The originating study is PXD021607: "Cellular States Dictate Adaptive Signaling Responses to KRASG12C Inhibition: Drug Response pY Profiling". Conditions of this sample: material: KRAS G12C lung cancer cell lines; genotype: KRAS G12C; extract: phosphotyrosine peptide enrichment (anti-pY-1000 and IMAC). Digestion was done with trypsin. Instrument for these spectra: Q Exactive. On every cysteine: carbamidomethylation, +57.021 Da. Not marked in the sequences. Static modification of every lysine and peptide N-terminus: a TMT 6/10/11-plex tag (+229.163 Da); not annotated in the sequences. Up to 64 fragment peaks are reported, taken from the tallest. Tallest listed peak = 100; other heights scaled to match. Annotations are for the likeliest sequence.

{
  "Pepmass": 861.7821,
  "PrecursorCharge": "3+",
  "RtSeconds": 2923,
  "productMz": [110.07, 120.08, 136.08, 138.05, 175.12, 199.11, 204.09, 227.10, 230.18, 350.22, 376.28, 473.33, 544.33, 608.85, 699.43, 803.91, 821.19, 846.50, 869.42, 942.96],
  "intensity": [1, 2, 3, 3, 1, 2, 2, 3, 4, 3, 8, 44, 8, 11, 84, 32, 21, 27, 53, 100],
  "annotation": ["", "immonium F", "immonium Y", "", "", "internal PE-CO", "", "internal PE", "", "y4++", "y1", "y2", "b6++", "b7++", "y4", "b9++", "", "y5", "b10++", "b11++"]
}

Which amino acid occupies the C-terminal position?
Lysine, written K.

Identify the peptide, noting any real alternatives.
SAVKNEEY[+79.9663]FMFPEPK (prob. 0.99)